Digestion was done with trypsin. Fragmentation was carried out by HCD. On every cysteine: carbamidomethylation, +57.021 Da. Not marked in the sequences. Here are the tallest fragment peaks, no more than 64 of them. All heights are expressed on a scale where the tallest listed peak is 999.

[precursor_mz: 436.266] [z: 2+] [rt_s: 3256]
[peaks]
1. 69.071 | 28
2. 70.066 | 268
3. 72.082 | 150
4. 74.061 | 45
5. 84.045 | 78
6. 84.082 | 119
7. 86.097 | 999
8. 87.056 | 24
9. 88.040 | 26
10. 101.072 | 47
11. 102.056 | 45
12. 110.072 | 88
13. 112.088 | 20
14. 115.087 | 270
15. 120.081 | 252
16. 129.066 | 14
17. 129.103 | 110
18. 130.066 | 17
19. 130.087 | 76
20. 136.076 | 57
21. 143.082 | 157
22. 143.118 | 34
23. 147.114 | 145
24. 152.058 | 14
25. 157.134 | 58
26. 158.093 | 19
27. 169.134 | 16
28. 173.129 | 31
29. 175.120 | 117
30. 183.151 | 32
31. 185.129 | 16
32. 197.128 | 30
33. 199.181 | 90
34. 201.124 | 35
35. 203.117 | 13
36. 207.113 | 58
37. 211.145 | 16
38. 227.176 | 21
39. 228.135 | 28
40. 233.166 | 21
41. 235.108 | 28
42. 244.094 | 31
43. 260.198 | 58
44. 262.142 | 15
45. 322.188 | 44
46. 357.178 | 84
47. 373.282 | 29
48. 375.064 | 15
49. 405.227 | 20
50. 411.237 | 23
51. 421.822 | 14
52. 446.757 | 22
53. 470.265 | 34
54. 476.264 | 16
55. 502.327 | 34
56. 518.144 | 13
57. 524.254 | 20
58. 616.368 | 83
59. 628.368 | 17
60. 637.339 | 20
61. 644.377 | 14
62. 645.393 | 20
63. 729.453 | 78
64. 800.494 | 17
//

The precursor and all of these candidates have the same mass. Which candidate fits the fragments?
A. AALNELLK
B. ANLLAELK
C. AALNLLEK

A.

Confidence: 99%
Annotated peaks: immonium E-H2O (84.045), immonium K-NH3 (84.082), immonium L/I (86.097), immonium N (87.056), immonium E (102.056), a2 (115.087), y1-H2O (129.103), y1-NH3 (130.087), b2 (143.082), y1 (147.114), int. AL-CO (157.134), int. AL (185.129), int. LL-CO (199.181), int. LL (227.176), int. LN (228.135), int. NE (244.094), y2 (260.198), int. LNE (357.178), y3 (373.282), int. LNEL (470.265), y4 (502.327), y5 (616.368), y6 (729.453), y7 (800.494)